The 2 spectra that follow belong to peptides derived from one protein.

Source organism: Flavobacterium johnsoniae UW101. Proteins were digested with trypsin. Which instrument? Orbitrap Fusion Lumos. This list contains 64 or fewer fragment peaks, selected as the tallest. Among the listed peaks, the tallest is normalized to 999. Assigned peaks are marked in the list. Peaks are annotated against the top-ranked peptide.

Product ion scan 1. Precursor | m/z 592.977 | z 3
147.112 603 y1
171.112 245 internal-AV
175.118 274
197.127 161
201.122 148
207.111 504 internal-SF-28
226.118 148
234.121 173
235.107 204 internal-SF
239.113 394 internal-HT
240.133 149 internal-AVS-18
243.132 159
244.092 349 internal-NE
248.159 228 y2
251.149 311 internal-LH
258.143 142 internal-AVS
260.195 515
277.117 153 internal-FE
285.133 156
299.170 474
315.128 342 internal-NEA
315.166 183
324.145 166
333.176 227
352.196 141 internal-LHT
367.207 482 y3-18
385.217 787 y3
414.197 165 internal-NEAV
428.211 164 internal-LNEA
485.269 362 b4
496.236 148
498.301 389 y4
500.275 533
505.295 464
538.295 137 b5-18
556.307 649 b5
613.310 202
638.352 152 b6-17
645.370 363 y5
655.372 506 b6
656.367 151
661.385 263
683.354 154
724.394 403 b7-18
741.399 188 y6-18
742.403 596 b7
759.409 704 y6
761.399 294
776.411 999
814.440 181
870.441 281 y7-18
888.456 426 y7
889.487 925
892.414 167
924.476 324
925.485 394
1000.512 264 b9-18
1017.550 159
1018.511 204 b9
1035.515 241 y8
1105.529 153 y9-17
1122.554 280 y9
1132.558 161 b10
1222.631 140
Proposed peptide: KLNEAVSFENFLHTK
Confidence: secure, 99%

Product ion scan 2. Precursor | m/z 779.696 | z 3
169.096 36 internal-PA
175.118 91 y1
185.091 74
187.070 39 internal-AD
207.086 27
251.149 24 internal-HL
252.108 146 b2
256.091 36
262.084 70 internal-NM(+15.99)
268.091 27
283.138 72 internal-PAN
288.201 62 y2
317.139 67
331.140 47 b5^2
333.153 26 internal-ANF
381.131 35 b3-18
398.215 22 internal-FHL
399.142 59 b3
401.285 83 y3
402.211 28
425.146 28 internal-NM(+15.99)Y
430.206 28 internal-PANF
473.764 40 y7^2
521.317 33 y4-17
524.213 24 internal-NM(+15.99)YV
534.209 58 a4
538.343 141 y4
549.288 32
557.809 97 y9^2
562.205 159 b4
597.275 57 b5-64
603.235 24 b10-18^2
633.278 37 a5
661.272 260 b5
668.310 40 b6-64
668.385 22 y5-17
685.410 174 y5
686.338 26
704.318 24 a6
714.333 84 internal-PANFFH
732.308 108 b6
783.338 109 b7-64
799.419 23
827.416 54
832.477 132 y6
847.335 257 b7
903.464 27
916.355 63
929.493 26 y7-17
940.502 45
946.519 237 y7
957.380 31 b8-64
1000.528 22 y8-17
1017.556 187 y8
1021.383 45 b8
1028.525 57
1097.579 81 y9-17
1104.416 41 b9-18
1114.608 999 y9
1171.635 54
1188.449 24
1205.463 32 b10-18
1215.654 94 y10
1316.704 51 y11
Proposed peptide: HNM(+15.99)YVADC(+71.04)TTPANFFHLLR
Confidence: probable, 90%

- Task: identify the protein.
  oxoglutarate dehydrogenase (succinyl-transferring) (kgd, A5FKI2).

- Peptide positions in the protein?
  KLNEAVSFENFLHTK (194-208), HNMYVADCTTPANFFHLLR (738-756).

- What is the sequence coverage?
  Sequence coverage is 4% (34 of 924 residues).